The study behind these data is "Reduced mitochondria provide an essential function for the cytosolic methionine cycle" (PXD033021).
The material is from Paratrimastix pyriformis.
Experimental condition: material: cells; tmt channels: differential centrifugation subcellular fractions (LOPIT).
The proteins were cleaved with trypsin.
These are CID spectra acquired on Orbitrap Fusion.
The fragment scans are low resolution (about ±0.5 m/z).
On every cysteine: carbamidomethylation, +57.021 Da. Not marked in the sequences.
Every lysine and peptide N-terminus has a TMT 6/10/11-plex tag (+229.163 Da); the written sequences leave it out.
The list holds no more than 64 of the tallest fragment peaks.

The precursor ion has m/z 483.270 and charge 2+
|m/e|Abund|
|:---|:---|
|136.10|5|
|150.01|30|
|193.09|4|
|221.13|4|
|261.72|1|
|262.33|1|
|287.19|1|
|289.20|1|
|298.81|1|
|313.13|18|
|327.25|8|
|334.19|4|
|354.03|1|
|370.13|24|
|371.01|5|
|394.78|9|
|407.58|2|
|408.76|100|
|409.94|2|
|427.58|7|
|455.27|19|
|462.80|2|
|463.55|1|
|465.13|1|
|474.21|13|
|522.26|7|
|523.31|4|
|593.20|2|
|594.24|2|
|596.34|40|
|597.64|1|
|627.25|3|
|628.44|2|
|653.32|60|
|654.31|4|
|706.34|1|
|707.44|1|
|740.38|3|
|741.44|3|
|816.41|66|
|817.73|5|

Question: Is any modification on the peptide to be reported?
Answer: Negative.

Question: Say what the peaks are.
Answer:
* 150.01 = y1 +M
* 313.13 = y2 +Y
* 370.13 = y3 +G
* 596.34 = b4
* 653.32 = b5 +G
* 816.41 = b6 +Y
* 455.27 = a3
* 474.21 = precursor-H2O++
* 136.10 = Y immonium
* 371.01 = y3 iso1
* 654.31 = b5 iso1

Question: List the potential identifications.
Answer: GPVIGYM, strong

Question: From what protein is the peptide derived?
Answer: Saposin B-type domain-containing protein (PAPYR_2130, A0ABQ8UW07), residues 374 to 380.

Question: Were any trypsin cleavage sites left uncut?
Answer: There are none.

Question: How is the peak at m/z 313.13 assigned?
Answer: Peak m/z 313.13 -> y2: the last 2 residues (YM), charge 1+.